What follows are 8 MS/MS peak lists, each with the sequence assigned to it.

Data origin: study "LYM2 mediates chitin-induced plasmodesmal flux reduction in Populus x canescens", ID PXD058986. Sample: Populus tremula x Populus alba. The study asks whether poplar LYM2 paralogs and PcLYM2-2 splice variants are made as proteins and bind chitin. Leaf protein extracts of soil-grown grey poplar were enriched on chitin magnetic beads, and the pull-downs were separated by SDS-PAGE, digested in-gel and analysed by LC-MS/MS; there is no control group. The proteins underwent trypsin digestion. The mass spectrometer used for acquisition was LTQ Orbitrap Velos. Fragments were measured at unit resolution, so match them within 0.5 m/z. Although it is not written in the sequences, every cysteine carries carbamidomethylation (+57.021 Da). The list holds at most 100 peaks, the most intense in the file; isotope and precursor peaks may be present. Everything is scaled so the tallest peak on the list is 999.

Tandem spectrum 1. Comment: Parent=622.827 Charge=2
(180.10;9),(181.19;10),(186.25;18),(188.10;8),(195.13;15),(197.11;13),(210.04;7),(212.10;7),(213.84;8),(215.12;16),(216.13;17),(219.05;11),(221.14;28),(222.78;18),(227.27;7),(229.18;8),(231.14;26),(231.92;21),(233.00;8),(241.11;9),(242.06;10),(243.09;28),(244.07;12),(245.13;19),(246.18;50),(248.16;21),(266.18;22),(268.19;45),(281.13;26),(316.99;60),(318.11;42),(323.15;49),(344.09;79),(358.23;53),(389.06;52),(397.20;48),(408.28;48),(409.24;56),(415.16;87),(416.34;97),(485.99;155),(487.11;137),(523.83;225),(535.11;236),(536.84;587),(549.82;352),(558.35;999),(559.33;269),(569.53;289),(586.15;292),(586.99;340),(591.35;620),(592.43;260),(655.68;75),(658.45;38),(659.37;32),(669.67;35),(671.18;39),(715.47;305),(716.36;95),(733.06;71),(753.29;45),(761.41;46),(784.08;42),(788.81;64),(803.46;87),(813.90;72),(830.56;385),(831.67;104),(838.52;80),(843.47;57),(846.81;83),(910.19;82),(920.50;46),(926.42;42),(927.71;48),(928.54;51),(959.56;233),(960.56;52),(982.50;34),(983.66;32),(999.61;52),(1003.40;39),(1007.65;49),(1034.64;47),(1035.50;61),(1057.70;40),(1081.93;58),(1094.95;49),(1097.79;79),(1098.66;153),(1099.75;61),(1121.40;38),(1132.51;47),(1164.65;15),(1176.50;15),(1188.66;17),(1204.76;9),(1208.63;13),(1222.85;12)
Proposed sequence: ATLEDGNQVAVK (99%)
Backbone bonds with an ion: 9 of 11
Ions assigned: 246.18 [y2]; 416.34 [y4]; 658.45 [y6]; 715.47 [y7]; 830.56 [y8]; 959.56 [y9]; 536.84 [y10²⁺]; 415.16 [b4]; 928.54 [b9]; 999.61 [b10]; 1098.66 [b11]; 268.19 [b3-H2O]; 397.20 [b4-H2O]; 982.50 [b10-NH3]; 716.36 [y7 M+1]; 831.67 [y8 M+1]; 960.56 [y9 M+1]; 1099.75 [b11 M+1]

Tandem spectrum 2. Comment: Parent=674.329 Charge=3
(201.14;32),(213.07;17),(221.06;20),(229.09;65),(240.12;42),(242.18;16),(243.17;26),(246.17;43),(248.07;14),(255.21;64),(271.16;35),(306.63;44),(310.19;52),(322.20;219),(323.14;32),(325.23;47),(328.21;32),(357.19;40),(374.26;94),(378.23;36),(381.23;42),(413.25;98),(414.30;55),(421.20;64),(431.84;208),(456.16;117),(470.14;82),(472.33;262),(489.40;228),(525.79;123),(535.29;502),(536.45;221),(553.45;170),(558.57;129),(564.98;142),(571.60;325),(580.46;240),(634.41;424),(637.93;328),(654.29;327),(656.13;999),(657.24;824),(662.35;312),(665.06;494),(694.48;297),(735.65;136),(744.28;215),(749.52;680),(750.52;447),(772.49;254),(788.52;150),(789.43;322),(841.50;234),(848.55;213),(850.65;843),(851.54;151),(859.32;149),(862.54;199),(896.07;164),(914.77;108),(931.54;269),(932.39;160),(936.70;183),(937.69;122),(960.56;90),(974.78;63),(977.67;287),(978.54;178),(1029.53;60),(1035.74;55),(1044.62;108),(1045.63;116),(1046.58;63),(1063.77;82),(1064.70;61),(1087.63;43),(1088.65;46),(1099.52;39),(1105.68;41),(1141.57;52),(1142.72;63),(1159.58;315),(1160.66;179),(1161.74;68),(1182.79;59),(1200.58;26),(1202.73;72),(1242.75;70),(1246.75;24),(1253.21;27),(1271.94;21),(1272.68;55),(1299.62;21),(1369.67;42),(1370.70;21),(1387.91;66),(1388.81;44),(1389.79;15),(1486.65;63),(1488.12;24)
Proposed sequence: IVDQCSNGGLDLDVNVFR (99%)
Backbone bonds with an ion: 10 of 17
Ions assigned: 322.20 [y2]; 421.20 [y3]; 535.29 [y4]; 634.41 [y5]; 749.52 [y6]; 862.54 [y7]; 431.84 [y7²⁺]; 977.67 [y8]; 489.40 [y8²⁺]; 328.21 [b3]; 456.16 [b4]; 931.54 [b9]; 1044.62 [b10]; 1159.58 [b11]; 580.46 [b11²⁺]; 1272.68 [b12]; 1486.65 [b14]; 744.28 [b14²⁺]; 850.65 [b16²⁺]; 960.56 [y8-NH3]; 896.07 [y16-H2O²⁺]; 310.19 [b3-H2O]; 1141.57 [b11-H2O]; 571.60 [b11-H2O²⁺]; 1369.67 [b13-H2O]; 841.50 [b16-H2O²⁺]; 789.43 [a7]; 694.48 [b13²⁺ or y13-H2O²⁺]; 536.45 [y4 M+1]; 932.39 [b9 M+1]; 978.54 [y8 M+1]; 1160.66 [b11 M+1]

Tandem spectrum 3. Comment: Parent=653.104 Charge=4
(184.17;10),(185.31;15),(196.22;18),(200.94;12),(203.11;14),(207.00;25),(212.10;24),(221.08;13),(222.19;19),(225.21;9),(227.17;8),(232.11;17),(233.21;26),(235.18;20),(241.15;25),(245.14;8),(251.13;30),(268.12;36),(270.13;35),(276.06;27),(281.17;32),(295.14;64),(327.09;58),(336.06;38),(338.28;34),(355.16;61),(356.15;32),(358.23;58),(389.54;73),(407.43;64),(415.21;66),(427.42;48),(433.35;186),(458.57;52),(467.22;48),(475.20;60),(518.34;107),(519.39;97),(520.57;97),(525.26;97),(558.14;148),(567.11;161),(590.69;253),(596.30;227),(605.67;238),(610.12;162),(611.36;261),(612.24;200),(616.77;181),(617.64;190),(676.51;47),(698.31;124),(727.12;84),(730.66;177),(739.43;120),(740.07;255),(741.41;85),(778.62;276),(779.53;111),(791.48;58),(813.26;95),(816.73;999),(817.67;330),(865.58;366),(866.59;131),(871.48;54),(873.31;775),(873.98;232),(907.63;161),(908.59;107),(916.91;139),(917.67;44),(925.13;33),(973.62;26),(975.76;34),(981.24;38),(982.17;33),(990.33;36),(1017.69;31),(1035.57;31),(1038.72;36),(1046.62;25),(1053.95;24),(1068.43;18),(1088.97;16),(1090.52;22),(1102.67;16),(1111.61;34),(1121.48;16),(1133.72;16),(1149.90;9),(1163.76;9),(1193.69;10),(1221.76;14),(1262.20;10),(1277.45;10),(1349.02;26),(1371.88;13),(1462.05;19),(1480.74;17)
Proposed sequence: VGLAVAIHHSEIYSPGISFLELEK (99%)
Backbone bonds with an ion: 13 of 23
Ions assigned: 276.06 [y2]; 518.34 [y4]; 778.62 [y6]; 865.58 [y7]; 433.35 [y7²⁺]; 1035.57 [y9]; 567.11 [y10²⁺]; 813.26 [y14²⁺]; 925.13 [y16²⁺]; 270.13 [b3]; 558.14 [b11²⁺]; 816.73 [b16²⁺]; 873.31 [b17²⁺]; 990.33 [b19²⁺]; 1046.62 [b20²⁺]; 698.31 [b20³⁺]; 741.41 [b21³⁺]; 1017.69 [y9-H2O]; 730.66 [b14-H2O²⁺]; 907.63 [b18-H2O²⁺]; 605.67 [b12-H2O²⁺ or b18-H2O³⁺]; 739.43 [b14²⁺ or y13-H2O²⁺]; 779.53 [y6 M+1]; 866.59 [y7 M+1]

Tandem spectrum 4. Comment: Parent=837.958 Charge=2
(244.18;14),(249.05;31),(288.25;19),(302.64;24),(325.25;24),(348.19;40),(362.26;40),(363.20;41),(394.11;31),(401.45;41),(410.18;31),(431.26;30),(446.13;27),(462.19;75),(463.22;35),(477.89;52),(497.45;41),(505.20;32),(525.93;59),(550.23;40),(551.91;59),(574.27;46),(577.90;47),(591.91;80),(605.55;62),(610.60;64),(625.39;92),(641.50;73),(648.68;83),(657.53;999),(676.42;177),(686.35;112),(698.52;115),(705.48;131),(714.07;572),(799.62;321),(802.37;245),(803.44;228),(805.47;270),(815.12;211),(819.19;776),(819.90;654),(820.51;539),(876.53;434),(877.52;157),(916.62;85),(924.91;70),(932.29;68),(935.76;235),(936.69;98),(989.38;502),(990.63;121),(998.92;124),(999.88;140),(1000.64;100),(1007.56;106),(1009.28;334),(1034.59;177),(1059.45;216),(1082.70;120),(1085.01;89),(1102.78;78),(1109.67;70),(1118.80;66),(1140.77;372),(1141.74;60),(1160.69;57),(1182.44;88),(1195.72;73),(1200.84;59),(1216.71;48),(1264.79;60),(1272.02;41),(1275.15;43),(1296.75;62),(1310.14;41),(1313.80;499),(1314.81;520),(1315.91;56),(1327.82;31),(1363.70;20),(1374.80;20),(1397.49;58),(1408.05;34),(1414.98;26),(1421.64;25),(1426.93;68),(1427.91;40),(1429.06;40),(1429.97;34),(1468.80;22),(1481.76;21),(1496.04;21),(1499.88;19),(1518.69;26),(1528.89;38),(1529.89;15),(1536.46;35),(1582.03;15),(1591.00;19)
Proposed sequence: TFLPNLIAETLNSNK (99%)
Backbone bonds with an ion: 12 of 14
Ions assigned: 348.19 [y3]; 462.19 [y4]; 676.42 [y6]; 805.47 [y7]; 876.53 [y8]; 1102.78 [y10]; 551.91 [y10²⁺]; 1216.71 [y11]; 1313.80 [y12]; 657.53 [y12²⁺]; 1426.93 [y13]; 714.07 [y13²⁺]; 249.05 [b2]; 362.26 [b3]; 686.35 [b6]; 799.62 [b7]; 1327.82 [b12]; 1414.98 [b13]; 1528.89 [b14]; 244.18 [y2-NH3]; 1296.75 [y12-NH3]; 1082.70 [b10-H2O]; 1195.72 [b11-H2O]; 431.26 [a4]; 877.52 [y8 M+1]; 1427.91 [y13 M+1]; 1529.89 [b14 M+1]

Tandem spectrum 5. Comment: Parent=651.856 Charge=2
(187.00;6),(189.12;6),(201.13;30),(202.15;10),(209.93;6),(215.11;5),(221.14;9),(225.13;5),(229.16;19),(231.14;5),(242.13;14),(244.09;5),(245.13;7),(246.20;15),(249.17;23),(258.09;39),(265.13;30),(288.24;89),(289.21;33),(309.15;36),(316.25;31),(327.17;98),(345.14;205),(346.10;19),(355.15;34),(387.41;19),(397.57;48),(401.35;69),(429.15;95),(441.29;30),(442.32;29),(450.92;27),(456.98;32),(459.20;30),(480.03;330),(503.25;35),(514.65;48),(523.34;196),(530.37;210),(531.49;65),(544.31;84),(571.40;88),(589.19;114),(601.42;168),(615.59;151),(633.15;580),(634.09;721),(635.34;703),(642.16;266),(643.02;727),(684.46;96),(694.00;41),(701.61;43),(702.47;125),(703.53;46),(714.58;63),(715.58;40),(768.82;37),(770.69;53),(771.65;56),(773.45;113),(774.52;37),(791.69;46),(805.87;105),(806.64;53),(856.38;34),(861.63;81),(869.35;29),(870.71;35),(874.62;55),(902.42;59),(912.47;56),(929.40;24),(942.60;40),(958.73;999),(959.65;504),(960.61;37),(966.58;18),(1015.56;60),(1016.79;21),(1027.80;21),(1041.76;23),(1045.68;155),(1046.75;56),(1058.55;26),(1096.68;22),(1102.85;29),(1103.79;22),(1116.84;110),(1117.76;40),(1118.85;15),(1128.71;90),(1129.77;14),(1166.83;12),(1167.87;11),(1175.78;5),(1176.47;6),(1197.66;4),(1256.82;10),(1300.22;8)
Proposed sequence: GEASPFLAELLR (99%)
Backbone bonds with an ion: 10 of 11; Source protein: Ribonuclease (POPTR_015G109300, B9ICC8)
Ions assigned: 288.24 [y2]; 401.35 [y3]; 530.37 [y4]; 601.42 [y5]; 714.58 [y6]; 861.63 [y7]; 958.73 [y8]; 480.03 [y8²⁺]; 1045.68 [y9]; 523.34 [y9²⁺]; 1116.84 [y10]; 258.09 [b3]; 345.14 [b4]; 589.19 [b6]; 702.47 [b7]; 773.45 [b8]; 902.42 [b9]; 1015.56 [b10]; 1128.71 [b11]; 1027.80 [y9-H2O]; 327.17 [b4-H2O]; 571.40 [b6-H2O]; 684.46 [b7-H2O]; 643.02 [prec-H2O²⁺]; 531.49 [y4 M+1]; 703.53 [b7 M+1]; 774.52 [b8 M+1]; 959.65 [y8 M+1]; 1046.75 [y9 M+1]; 1117.76 [y10 M+1]; 1129.77 [b11 M+1]

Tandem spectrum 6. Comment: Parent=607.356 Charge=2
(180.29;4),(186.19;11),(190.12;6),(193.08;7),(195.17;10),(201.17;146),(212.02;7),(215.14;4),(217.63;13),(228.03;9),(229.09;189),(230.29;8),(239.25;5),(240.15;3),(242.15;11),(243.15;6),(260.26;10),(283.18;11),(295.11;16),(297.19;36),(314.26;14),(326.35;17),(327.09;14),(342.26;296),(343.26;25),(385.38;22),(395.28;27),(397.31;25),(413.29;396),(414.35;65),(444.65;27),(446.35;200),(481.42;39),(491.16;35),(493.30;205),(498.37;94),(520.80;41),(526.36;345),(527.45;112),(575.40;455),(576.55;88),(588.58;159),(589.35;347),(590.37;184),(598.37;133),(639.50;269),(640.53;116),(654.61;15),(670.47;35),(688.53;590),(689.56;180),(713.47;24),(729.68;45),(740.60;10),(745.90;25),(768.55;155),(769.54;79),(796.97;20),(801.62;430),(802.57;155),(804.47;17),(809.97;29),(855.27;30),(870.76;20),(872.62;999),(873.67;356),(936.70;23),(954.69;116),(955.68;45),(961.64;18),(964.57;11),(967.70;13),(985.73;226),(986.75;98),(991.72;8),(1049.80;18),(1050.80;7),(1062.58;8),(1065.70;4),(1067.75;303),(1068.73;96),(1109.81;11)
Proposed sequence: DLIAILEDAIK (99%)
Backbone bonds with an ion: 8 of 10
Ions assigned: 446.35 [y4]; 575.40 [y5]; 688.53 [y6]; 801.62 [y7]; 872.62 [y8]; 985.73 [y9]; 493.30 [y9²⁺]; 229.09 [b2]; 342.26 [b3]; 413.29 [b4]; 526.36 [b5]; 639.50 [b6]; 768.55 [b7]; 954.69 [b9]; 1067.75 [b10]; 670.47 [y6-H2O]; 395.28 [b4-H2O]; 936.70 [b9-H2O]; 201.17 [a2]; 385.38 [a4]; 498.37 [a5]; 598.37 [prec-H2O²⁺]; 414.35 [b4 M+1]; 527.45 [b5 M+1]; 576.55 [y5 M+1]; 640.53 [b6 M+1]; 689.56 [y6 M+1]; 769.54 [b7 M+1]; 802.57 [y7 M+1]; 873.67 [y8 M+1]; 955.68 [b9 M+1]; 986.75 [y9 M+1]; 1068.73 [b10 M+1]

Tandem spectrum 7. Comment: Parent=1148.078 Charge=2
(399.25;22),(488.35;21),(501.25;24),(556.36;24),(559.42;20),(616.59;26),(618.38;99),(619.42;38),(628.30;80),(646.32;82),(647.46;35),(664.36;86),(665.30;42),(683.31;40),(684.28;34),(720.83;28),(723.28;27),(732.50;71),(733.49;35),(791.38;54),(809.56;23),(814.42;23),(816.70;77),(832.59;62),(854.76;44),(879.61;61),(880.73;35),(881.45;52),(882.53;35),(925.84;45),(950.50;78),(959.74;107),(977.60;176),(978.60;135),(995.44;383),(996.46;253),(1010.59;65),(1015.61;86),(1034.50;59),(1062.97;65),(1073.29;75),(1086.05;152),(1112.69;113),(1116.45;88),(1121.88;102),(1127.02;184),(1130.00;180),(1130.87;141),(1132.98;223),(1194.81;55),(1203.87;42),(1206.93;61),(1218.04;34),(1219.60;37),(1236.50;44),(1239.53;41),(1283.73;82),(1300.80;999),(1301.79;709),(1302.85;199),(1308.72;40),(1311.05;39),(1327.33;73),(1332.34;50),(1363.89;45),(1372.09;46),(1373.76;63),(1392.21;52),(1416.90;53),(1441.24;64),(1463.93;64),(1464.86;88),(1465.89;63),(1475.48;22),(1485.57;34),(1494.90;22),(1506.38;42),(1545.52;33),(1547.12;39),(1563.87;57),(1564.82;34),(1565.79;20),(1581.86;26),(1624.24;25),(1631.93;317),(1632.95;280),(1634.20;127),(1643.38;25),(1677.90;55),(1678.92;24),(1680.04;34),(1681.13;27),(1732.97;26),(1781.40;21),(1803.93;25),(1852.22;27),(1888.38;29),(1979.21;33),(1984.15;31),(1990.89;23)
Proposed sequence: YLGGSGEPAYPGGPLFNPLGFGK (90%)
Backbone bonds with an ion: 6 of 22
Ions assigned: 618.38 [y6]; 732.50 [y7]; 879.61 [y8]; 1300.80 [y13]; 1463.93 [y14]; 1631.93 [y16]; 664.36 [b7]; 995.44 [b10]; 1563.87 [b16]; 1677.90 [b17]; 1283.73 [y13-NH3]; 646.32 [b7-H2O]; 814.42 [b9-H2O]; 977.60 [b10-H2O]; 619.42 [y6 M+1]; 647.46 [b7-H2O M+1]; 665.30 [b7 M+1]; 880.73 [y8 M+1]; 978.60 [b10-H2O M+1]; 996.46 [b10 M+1]; 1301.79 [y13 M+1]; 1564.82 [b16 M+1]; 1632.95 [y16 M+1]; 1678.92 [b17 M+1]

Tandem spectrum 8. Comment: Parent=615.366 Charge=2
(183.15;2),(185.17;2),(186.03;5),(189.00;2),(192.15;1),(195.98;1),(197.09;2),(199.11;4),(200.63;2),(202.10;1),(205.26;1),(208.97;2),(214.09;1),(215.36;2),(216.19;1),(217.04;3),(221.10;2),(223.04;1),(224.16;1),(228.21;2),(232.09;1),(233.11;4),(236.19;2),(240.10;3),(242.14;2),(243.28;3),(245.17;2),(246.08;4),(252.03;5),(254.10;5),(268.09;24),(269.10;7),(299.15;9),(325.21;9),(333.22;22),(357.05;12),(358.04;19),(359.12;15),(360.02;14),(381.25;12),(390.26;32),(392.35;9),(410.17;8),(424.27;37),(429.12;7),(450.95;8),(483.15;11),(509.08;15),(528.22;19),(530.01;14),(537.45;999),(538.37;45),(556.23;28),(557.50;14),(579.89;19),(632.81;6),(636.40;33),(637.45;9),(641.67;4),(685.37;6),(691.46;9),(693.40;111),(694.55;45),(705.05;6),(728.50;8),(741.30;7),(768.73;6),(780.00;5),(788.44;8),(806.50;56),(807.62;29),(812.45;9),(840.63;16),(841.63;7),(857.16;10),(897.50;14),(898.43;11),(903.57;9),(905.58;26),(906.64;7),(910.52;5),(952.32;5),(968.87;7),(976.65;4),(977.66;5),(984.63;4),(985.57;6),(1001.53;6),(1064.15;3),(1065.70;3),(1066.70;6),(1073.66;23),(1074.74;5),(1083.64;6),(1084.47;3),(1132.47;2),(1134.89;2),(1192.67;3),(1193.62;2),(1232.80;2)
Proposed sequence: GVPAVIGVFGSVK (99%)
Backbone bonds with an ion: 7 of 12
Ions assigned: 333.22 [y3]; 390.26 [y4]; 636.40 [y6]; 693.40 [y7]; 806.50 [y8]; 905.58 [y9]; 1073.66 [y11]; 424.27 [b5]; 637.45 [y6 M+1]; 694.55 [y7 M+1]; 807.62 [y8 M+1]; 906.64 [y9 M+1]; 1074.74 [y11 M+1]